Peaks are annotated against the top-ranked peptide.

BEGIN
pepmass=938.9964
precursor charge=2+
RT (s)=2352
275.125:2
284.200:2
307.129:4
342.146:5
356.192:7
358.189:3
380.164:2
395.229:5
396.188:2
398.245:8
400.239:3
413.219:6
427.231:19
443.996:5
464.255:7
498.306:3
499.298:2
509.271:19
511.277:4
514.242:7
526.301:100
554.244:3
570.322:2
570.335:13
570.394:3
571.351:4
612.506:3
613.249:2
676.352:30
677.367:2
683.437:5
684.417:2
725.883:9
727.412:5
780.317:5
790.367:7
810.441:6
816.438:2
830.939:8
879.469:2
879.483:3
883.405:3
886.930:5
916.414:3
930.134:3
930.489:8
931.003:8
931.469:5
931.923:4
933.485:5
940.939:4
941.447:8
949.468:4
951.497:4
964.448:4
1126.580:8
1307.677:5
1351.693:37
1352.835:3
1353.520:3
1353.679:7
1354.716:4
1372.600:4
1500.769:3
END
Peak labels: 570.335 [y(5)+] | 1126.580 [y(10)+] | 1351.693 [y(13)+] | 676.352 [y(13)++] | 725.883 [y(14)++] | 356.192 [b(3)+] | 427.231 [b(4)+] | 526.301 [b(5)+] | 879.469 [b(9)+] | 1307.677 [b(13)+] | 816.438 [y(16)-H2O++] | 509.271 [b(5)-NH3+] | 933.485 [b(10)-NH3+] | 498.306 [a(5)+] | 930.489 [precursor-NH3++]
ID: LNQAVPGAQAEDLPVQAR (90%)
Formula: C80H133N25O27
Share of listed intensity explained: 56%
Backbone bonds with an ion: 6 of 17
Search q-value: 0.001
Organism: Bos taurus
Observed mass: 1875.978 Da
Order taken from the database: L1-Q3, P6-A8, A10-L13, P14-R18

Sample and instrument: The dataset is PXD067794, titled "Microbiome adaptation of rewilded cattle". The material is from Bos taurus. Peptides were generated by digestion with trypsin. The mass spectrometer used for acquisition was timsTOF Pro.